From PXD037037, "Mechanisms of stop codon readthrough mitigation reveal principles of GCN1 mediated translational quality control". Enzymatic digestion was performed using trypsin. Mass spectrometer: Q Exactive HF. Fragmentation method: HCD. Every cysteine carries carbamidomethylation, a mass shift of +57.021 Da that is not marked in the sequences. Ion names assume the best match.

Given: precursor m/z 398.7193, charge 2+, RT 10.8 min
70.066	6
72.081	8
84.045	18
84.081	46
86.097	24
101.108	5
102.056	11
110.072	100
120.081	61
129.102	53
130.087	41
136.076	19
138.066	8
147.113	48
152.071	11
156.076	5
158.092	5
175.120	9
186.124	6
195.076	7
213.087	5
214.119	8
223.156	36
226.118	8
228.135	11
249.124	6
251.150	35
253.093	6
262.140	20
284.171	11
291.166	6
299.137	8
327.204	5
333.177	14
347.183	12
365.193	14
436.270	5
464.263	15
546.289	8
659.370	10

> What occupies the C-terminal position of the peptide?
Lysine, K.

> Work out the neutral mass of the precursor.
The neutral mass is 795.424 Da, from (m/z − 1.00728) × 2.

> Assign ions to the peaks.
mz,ion
110.072,imm(H)
129.102,y1-H2O
147.113,y1
84.081,imm(K-NH3)
130.087,y1-NH3
223.156,a2
251.150,b2
86.097,imm(L/I)
262.140,y2
464.263,b4
333.177,y3
365.193,b3
347.183,b3-H2O
228.135,internal LN
659.370,y6
72.081,imm(V)
214.119,internal NV
546.289,y5
186.124,internal NV-CO
436.270,a4
327.204,internal LNV
101.108,imm(K)

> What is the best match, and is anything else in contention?
HLNVADK (confidence 99%)

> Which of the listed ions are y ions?
y1, y2, y3, y5 and y6.

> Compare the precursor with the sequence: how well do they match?
Computed m/z 398.7192, giving +0.2 ppm error.